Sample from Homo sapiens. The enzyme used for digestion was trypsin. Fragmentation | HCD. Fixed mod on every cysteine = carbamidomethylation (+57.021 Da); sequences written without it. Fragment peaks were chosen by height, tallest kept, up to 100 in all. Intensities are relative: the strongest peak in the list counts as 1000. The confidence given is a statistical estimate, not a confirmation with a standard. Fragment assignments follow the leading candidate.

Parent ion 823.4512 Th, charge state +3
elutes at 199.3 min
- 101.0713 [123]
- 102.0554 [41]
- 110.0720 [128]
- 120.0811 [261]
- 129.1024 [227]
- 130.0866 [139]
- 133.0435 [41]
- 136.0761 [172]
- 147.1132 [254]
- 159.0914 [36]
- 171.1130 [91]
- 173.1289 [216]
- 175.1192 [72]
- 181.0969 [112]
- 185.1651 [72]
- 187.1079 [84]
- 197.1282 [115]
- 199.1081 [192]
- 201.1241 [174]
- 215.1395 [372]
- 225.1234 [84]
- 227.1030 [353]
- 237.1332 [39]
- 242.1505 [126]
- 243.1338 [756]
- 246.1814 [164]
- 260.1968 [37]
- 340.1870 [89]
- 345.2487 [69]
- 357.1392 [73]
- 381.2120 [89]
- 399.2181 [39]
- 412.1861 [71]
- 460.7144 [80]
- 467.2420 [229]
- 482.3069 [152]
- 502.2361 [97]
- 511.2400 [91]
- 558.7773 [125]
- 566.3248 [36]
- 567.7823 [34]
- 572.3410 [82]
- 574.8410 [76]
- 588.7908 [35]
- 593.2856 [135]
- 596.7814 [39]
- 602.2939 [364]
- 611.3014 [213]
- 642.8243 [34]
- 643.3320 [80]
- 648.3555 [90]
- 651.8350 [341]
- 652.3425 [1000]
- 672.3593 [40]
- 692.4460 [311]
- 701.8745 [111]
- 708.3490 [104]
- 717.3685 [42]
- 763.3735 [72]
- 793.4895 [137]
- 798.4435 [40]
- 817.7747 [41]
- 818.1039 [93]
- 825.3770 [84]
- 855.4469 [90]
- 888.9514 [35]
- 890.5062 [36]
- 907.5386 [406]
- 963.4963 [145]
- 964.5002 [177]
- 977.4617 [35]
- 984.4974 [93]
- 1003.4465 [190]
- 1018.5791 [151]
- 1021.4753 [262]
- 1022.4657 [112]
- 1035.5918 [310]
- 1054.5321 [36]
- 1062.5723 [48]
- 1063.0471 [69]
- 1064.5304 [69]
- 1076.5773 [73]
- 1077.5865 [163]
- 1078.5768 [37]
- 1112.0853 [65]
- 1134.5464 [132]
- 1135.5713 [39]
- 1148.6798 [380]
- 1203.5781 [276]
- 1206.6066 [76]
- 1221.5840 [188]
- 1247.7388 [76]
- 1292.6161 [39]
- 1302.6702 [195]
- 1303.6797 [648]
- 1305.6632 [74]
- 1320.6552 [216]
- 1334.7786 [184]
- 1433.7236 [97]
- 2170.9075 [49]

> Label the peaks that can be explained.
147.1132: y1 +K
246.1814: y2 +V
345.2487: y3 +V
173.1289: y3^2
482.3069: y4 +H
692.4460: y6 +PI
793.4895: y7 +T
907.5386: y8 +N
1035.5918: y9 +Q
1148.6798: y10 +L
574.8410: y10^2
1247.7388: y11 +V
1334.7786: y12 +S
467.2420: b3 +RYF
708.3490: b6 +PGS
412.1861: b7^2 +D
460.7144: b8^2 +P
1021.4753: b9 +T
511.2400: b9^2
1134.5464: b10 +L
567.7823: b10^2
1221.5840: b11 +S
611.3014: b11^2
1320.6552: b12 +V
1433.7236: b13 +L
717.3685: b13^2
888.9514: b16^2 +QNT
1112.0853: b20^2
129.1024: y1-H2O
130.0866: y1-NH3
890.5062: y8-NH3
1018.5791: y9-NH3
566.3248: y10-NH3^2
1003.4465: b9-H2O
502.2361: b9-H2O^2
558.7773: b10-H2O^2
1203.5781: b11-H2O
602.2939: b11-H2O^2
1302.6702: b12-H2O
651.8350: b12-H2O^2
817.7747: precursor-NH3^3
171.1130: internal PT-CO
181.0969: internal PT-H2O
187.1079: internal SV
197.1282: internal TL-H2O
199.1081: internal PT
201.1241: internal LS
215.1395: internal TL
237.1332: internal HV
242.1505: internal LQ
357.1392: internal PGSD
101.0713: imm(Q)
110.0720: imm(H)
120.0811: imm(F)
136.0761: imm(Y)
818.1039: precursor-NH3^3 iso1

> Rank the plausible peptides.
RYFPGSDPTLSVLQNTPIHVVK
P(correct): 99%
Also possible: none

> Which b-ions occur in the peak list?
b3, b6, b7, b8, b9, b10, b11, b12, b13, b16 and b20.

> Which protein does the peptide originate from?
Sacsin (SACS, Q9NZJ4), residues 2932 to 2953.

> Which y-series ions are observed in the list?
y1, y2, y3, y4, y6, y7, y8, y9, y10, y11 and y12.

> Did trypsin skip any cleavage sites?
1 in total, after R1.